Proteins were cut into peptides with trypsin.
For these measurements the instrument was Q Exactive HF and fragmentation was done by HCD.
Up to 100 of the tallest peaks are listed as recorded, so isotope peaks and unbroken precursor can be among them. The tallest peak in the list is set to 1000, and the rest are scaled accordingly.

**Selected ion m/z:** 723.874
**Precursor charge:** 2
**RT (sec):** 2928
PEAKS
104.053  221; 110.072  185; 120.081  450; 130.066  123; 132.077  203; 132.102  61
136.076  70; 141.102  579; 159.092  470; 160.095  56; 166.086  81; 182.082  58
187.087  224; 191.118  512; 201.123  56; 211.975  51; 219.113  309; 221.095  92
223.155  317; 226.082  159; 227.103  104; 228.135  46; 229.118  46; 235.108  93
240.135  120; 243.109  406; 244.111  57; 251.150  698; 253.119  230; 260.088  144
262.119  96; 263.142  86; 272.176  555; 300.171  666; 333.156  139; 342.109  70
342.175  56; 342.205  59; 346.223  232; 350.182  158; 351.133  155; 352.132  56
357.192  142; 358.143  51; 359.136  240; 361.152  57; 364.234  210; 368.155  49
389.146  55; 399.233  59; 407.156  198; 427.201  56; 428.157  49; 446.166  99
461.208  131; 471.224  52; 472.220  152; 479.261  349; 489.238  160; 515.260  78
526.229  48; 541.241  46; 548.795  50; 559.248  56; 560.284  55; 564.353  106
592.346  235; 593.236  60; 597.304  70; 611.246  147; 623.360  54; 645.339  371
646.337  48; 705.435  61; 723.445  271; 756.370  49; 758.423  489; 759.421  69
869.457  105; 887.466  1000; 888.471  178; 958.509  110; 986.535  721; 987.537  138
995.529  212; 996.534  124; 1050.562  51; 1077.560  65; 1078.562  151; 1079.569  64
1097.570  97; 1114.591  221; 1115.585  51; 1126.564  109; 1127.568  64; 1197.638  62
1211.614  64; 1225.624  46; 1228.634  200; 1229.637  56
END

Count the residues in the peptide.
The peptide is 12 residues long.

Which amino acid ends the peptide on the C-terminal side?
Leucine or isoleucine, L/I.

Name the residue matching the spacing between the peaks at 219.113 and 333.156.
A residue mass of 114.043, that of asparagine (N), matches the observed gap of 114.043.

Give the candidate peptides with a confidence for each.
{"AFNQVEIRPEML": 0.99}

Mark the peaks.
ion	m/z
imm. M	104.053
imm. F	120.081
y1	132.102
a2	191.118
b2	219.113
y2	263.142
b3	333.156
int(NQV)	342.175
int(VEI)	342.205
int(PEM)	358.143
int(EIR)	399.233
y4-H2O	471.224
y4	489.238
y9-H2O 2+	548.795
b5	560.284
y5	645.339
y5 isotope	646.337
y6	758.423
y6 isotope	759.421
y7-H2O	869.457
y7	887.466
y7 isotope	888.471
b8	958.509
y8	986.535
y8 isotope	987.537
y9-NH3	1097.570
y9	1114.591
y9 isotope	1115.585
y10-NH3	1211.614
y10	1228.634
y10 isotope	1229.637